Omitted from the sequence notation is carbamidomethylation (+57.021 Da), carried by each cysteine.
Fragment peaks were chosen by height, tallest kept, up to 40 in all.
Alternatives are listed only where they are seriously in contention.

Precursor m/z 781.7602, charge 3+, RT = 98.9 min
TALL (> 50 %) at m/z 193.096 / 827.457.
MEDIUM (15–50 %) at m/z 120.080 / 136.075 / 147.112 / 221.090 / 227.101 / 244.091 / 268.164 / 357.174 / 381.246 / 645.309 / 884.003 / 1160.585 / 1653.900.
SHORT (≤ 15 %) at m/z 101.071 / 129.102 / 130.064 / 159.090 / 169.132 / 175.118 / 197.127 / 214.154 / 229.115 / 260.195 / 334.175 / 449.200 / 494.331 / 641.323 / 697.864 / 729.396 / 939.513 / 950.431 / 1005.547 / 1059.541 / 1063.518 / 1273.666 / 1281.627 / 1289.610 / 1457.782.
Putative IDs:
- GYLDQIPVALITHYEQELLK - 0.99
PTMs: none
Formula: C109H171N25O32
Precursor mass error: +2.8 ppm
Protein: ATP synthase subunit alpha, mitochondrial (ATPA, P26854)
Protein's organism: Marchantia polymorpha
Fragment assignments:
- imm(Q), 101.071
- y1-H2O, 129.102
- imm(Y), 136.075
- y1, 147.112
- int PV-CO, 169.132
- a2, 193.096
- int PV, 197.127
- b2, 221.090
- int LD, 229.115
- int DQ, 244.091
- y2, 260.195
- int PVA, 268.164
- b3, 334.175
- int LDQ, 357.174
- int IPVA, 381.246
- b4, 449.200
- int PVALI, 494.331
- y12++, 729.396
- y14++, 827.457
- y15++, 884.003
- y16-NH3++, 939.513
- y17++, 1005.547
- y8, 1059.541
- y9, 1160.585
- y10, 1273.666
- y12, 1457.782
- y14, 1653.900

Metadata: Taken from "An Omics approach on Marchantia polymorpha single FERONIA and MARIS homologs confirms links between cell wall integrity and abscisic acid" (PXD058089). Organism(s): Marchantia polymorpha. Digestion protease: trypsin. The measurements used Q Exactive Plus as the mass spectrometer and HCD for fragmentation.